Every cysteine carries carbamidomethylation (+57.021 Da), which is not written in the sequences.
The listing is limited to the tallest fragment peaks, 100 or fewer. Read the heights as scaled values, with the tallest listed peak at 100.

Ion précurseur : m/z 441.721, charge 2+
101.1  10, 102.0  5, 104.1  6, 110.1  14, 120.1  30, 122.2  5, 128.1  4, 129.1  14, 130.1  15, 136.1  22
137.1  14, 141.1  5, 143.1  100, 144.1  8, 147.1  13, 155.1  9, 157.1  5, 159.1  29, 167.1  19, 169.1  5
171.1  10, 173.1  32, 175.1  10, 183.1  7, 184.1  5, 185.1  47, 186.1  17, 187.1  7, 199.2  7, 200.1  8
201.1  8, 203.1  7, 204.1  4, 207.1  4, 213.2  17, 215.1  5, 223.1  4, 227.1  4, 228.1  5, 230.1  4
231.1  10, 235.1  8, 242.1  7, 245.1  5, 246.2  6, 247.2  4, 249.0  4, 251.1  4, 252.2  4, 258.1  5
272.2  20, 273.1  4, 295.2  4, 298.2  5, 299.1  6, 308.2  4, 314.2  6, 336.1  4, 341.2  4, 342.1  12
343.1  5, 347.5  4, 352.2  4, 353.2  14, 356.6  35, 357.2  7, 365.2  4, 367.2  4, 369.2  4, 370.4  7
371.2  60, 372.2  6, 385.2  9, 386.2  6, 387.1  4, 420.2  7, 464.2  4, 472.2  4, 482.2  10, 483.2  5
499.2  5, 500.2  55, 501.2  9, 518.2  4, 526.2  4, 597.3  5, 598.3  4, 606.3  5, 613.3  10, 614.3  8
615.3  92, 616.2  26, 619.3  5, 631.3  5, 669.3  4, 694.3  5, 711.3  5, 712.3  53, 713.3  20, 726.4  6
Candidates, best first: {"GIPDEWR(+10.01)": 0.99}
Modified residues: a heavy SILAC label on R7
Formula: C33[13C]6H57N7[15N]4O12
Monoisotopic mass: 881.4271 Da
Explained intensity: 50%
Bond coverage: 5 of 6
From protein: Zinc finger CCHC domain-containing protein 8 (ZCCHC8, Q6NZY4)
Neutral mass: 881.427 Da
Peak assignments:
ion	m/z
a2	143.1
Imm-W	159.1
y1-H2O	167.1
b2	171.1
y1	185.1
y2-H2O	353.2
y5²⁺	356.6
b4-H2O	365.2
y2	371.2
y2 13C	372.2
y3-H2O	482.2
y3	500.2
y3 13C	501.2
y4	615.3
y4 13C	616.2
y5-H2O	694.3
y5	712.3
y5 13C	713.3

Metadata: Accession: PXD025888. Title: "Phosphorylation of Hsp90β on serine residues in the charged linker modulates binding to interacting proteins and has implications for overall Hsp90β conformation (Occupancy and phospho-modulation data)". Organism of origin: Homo sapiens. The instrument used was Orbitrap Fusion. Fragment masses are of low resolution, good to about 0.5 m/z.